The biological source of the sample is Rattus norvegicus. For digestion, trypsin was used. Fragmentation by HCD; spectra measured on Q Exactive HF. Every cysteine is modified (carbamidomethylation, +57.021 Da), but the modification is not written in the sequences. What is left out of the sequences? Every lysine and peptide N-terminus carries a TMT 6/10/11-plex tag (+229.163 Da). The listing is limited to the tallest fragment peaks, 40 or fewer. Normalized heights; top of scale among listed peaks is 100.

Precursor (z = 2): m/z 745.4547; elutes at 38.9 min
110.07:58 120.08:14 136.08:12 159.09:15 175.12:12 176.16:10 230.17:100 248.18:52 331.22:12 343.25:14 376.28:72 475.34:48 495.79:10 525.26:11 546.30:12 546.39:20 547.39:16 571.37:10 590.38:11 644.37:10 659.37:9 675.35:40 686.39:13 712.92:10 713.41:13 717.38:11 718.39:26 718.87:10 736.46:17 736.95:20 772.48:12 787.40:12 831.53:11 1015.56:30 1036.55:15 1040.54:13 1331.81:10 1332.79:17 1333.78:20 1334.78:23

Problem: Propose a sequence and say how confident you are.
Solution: {"TSQLLQDVK": 0.99}

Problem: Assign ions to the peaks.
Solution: [(230.17, "cleaved tag"), (331.22, "b1"), (376.28, "y1"), (475.34, "y2"), (590.38, "y3"), (736.46, "parent-H2O^2"), (736.95, "parent-NH3^2"), (772.48, "b5"), (831.53, "y5"), (1015.56, "b7")]